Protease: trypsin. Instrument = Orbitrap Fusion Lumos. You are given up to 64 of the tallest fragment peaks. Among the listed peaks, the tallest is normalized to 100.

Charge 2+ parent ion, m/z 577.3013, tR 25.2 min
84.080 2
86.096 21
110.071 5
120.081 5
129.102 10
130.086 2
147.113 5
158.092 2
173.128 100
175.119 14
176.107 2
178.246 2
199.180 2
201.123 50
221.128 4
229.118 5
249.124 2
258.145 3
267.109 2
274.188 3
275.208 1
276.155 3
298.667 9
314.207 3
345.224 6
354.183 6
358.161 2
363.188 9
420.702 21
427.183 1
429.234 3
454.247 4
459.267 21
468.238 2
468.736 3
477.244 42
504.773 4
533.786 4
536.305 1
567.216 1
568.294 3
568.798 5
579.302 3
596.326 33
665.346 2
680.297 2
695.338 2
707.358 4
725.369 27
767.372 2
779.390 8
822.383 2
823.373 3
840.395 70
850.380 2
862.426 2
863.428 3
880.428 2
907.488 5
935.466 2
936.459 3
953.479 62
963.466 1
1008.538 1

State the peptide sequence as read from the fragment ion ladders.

The 2+ precursor at m/z 577.3013 corresponds to a neutral mass of 1152.588 Da.

From the C-terminus, the y series, with water plus one proton (19.018) as its origin:
y1 175.119: +156.101 = R
y2 274.188: +99.069 = V
y3 345.224: +71.036 = A
y4 459.267: +114.043 = N
y5 596.326: +137.059 = H
y6 725.369: +129.043 = E
y7 840.395: +115.026 = D
y8 953.479: +113.084 = L/I
From: last y ion; to: whole peptide (MH+); difference: 200.12 = possibly L/I + S, or T + V (order not shown)

b ions: N-terminus first, starting mass one proton (1.007):
b2 201.123: +200.116 = possibly L/I + S, or T + V (order not shown)
b3 314.207: +113.084 = L/I
b4 429.234: +115.027 = D
b6 695.338: +266.104 = possibly E + H (order not shown)

Sequence with mass gaps: {200.116}LDEHNAVR. Each L may be isoleucine.

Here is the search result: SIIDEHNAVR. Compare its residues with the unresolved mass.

The gap of 200.116 is SI, calculated 200.116.
Calculated mass 1152.589 Da; observed 1152.588 Da.

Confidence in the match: almost certain
Annotated peaks: 173.128 [a2], 840.395 [y7], 953.479 [y8], 201.123 [b2], 477.244 [y8++], 596.326 [y5], 725.369 [y6], 459.267 [y4], 420.702 [y7++], 86.096 [L/I immonium], 175.119 [y1], 298.667 [y5++], 363.188 [y6++], 345.224 [y3], 354.183 [y6-H2O++], 110.071 [H immonium], 229.118 [int(ID)], 533.786 [y9++], 707.358 [y6-H2O], 429.234 [b4], 936.459 [y8-NH3], 568.294 [precursor-H2O++], 823.373 [y7-NH3], 274.188 [y2], 579.302 [y5-NH3], 314.207 [b3], 468.238 [y8-H2O++], 822.383 [y7-H2O], 358.161 [int(IDE)], 695.338 [b6], 267.109 [int(EH)], 935.466 [y8-H2O], 158.092 [y1-NH3]